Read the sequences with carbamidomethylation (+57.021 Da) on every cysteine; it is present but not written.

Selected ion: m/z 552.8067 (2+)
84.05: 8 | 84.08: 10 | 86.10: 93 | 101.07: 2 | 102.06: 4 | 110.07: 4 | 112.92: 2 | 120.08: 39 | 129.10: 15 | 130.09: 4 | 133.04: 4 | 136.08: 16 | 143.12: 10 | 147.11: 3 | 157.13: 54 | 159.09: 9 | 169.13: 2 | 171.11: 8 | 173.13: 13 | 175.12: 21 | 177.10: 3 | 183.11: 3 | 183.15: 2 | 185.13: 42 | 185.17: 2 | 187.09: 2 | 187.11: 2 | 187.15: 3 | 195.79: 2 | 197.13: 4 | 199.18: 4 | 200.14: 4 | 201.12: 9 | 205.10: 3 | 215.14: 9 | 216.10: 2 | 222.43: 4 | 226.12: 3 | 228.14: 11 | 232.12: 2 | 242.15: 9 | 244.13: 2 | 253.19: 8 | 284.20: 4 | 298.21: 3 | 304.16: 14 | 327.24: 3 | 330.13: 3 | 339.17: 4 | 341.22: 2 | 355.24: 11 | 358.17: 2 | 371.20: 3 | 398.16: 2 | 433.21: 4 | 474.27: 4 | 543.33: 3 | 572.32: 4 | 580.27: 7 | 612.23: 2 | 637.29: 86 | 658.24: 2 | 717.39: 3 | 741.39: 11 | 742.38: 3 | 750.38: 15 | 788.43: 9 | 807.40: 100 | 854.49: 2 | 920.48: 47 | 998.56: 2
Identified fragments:
- 175.12: y1
- 304.16: y2
- 433.21: y3
- 580.27: y4
- 637.29: y5
- 750.38: y6
- 807.40: y7
- 920.48: y8
- 185.13: b2
- 298.21: b3
- 355.24: b4
- 157.13: a2
- 327.24: a4
- 143.12: LG-CO internal
- 171.11: LG internal
- 177.10: GF-CO internal
- 205.10: GF internal
- 228.14: GIG internal
- 284.20: LLG internal
- 341.22: LGIG internal
- 84.05: imm(E-H2O)
- 86.10: imm(L/I)
- 102.06: imm(E)
- 120.08: imm(F)
Ranking:
1. ALLGIGFEER (50%)
2. AILGIGFEER (50%)
The sequence fits with Ile and with Leu.
Precursor neutral mass: 1103.599 Da

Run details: Sampled organism(s): Verticillium dahliae JR2. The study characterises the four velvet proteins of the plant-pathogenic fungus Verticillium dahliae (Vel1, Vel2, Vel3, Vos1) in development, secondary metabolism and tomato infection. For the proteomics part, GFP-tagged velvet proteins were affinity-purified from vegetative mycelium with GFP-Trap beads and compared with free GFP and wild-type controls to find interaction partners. Sample conditions: strain: JR2; material: mycelium; medium: potato dextrose medium; time: 72 h growth; extract: GFP-Trap affinity pull-down. Cleaved with trypsin. Analysis was carried out on Q Exactive HF. Peaks come from MaxQuant's processed lists, in which most multiply charged fragments are given as 1+.